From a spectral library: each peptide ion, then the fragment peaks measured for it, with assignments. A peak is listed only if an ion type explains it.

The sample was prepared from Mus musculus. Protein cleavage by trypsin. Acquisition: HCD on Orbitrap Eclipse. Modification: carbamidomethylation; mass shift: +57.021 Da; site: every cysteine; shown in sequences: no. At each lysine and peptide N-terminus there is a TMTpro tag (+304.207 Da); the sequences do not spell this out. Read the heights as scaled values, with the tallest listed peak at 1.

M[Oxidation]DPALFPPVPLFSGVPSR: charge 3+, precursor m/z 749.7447
- mz:120.081 ab:0.49 imm. F
- mz:169.133 ab:0.12 PV-28 internal
- mz:175.119 ab:0.06 y1
- mz:183.149 ab:0.13 PL-28 internal
- mz:195.113 ab:0.14 PP internal
- mz:197.128 ab:0.06 PV internal
- mz:211.144 ab:0.12 PL internal
- mz:217.134 ab:0.07 FP-28 internal
- mz:245.128 ab:0.05 FP internal
- mz:294.181 ab:0.31 PPV internal
- mz:305.215 ab:0.08 cleaved tag
- mz:342.178 ab:0.11 y3-17
- mz:358.213 ab:0.05 LFP internal
- mz:359.204 ab:0.15 y3
- mz:452.250 ab:0.08 b1
- mz:480.269 ab:0.13 y9(2+)
- mz:503.278 ab:0.32 b2-64
- mz:515.293 ab:0.08 y5
- mz:567.276 ab:0.57 b2
- mz:601.334 ab:0.08 PLFSGV internal
- mz:602.326 ab:0.15 y6
- mz:626.856 ab:0.47 y12(2+)
- mz:671.368 ab:0.18 b4-64
- mz:707.371 ab:0.10 a4
- mz:735.366 ab:0.72 b4
- mz:784.452 ab:0.21 b5-64
- mz:820.455 ab:0.13 a5
- mz:848.450 ab:0.57 b5
- mz:862.477 ab:0.09 y8
- mz:931.519 ab:0.14 b6-64
- mz:959.529 ab:1.00 y9
- mz:967.523 ab:0.10 a6
- mz:995.518 ab:0.32 b6
- mz:1058.597 ab:0.11 y10
- mz:1155.649 ab:0.50 y11
- mz:1235.682 ab:0.05 y12-17
- mz:1252.702 ab:0.57 y12
- mz:1399.769 ab:0.05 y13
- mz:1400.771 ab:0.05 y13 isotope
Certainty: confident

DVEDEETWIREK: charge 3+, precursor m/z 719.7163
- mz:159.092 ab:0.60 imm. W
- mz:305.215 ab:0.55 cleaved tag
- mz:420.241 ab:1.00 b1
- mz:451.320 ab:0.69 y1
- mz:519.310 ab:0.32 b2
- mz:568.841 ab:0.45 y6(2+)
- mz:580.362 ab:0.37 y2
- mz:648.352 ab:0.36 b3
- mz:697.882 ab:0.54 y8(2+)
- mz:698.384 ab:0.80 y8(2+) isotope
- mz:736.462 ab:0.18 y3
- mz:755.395 ab:0.16 y9(2+)
- mz:755.897 ab:0.23 y9(2+) isotope
- mz:763.379 ab:0.87 b4
- mz:832.519 ab:0.16 y4-17
- mz:849.546 ab:0.15 y4
- mz:869.451 ab:0.46 y11(2+)
- mz:869.953 ab:0.64 y11(2+) isotope
- mz:892.421 ab:0.42 b5
- mz:1021.462 ab:0.37 b6
- mz:1104.497 ab:0.21 b7-18
- mz:1122.509 ab:0.37 b7
- mz:1394.756 ab:0.17 y8
Certainty: confident

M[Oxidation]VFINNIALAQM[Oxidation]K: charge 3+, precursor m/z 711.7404
- mz:120.081 ab:0.20 imm. F
- mz:305.214 ab:0.18 cleaved tag
- mz:342.177 ab:0.12 INN internal
- mz:451.319 ab:1.00 y1
- mz:452.249 ab:0.15 b1
- mz:487.320 ab:0.08 b2-64
- mz:534.357 ab:0.32 y2-64
- mz:551.318 ab:0.42 b2
- mz:598.354 ab:0.30 y2
- mz:634.387 ab:0.12 b3-64
- mz:662.415 ab:0.18 y3-64
- mz:698.386 ab:0.62 b3
- mz:709.387 ab:0.08 y3-17
- mz:726.413 ab:0.16 y3
- mz:747.471 ab:0.09 b4-64
- mz:797.450 ab:0.18 y4
- mz:811.470 ab:0.40 b4
- mz:846.536 ab:0.13 y5-64
- mz:910.534 ab:0.09 y5
- mz:917.573 ab:0.12 y6-64
- mz:925.513 ab:0.19 b5
- mz:975.556 ab:0.12 b6-64
- mz:981.570 ab:0.09 y6
- mz:1039.554 ab:0.38 b6
Certainty: confident

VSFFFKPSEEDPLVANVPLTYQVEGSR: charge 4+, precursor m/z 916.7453
- mz:120.080 ab:0.08 imm. F
- mz:175.118 ab:0.05 y1
- mz:183.149 ab:0.18 PL-28 internal
- mz:186.087 ab:0.04 AN internal
- mz:211.143 ab:0.13 PL internal
- mz:285.156 ab:0.05 VAN internal
- mz:305.214 ab:0.09 cleaved tag
- mz:310.212 ab:0.04 PLV internal
- mz:312.191 ab:0.05 PLT internal
- mz:319.172 ab:0.11 y3
- mz:404.282 ab:0.11 b1
- mz:491.314 ab:0.05 b2
- mz:547.283 ab:0.04 y5
- mz:558.203 ab:0.19 PSEED internal
- mz:575.298 ab:0.08 y10(2+)
- mz:638.382 ab:0.08 b3
- mz:655.256 ab:0.06 PSEEDP internal
- mz:675.341 ab:0.07 y6
- mz:682.914 ab:0.98 b6(2+)
- mz:785.449 ab:0.08 b4
- mz:838.404 ab:0.11 y7
- mz:839.474 ab:0.06 b9(2+)
- mz:903.997 ab:0.09 b10(2+)
- mz:932.519 ab:0.06 b5
- mz:939.452 ab:0.19 y8
- mz:961.512 ab:0.54 b11(2+)
- mz:1010.039 ab:0.05 b12(2+)
- mz:1010.540 ab:0.07 b12(2+) isotope
- mz:1052.535 ab:0.05 y9
- mz:1066.580 ab:0.16 b13(2+)
- mz:1067.081 ab:0.29 b13(2+) isotope
- mz:1116.116 ab:0.04 b14(2+)
- mz:1116.616 ab:0.08 b14(2+) isotope
- mz:1132.570 ab:0.04 y10-17
- mz:1149.587 ab:1.00 y10
- mz:1362.697 ab:0.06 y12
- mz:1433.734 ab:0.04 y13
- mz:1434.738 ab:0.06 y13 isotope
Certainty: confident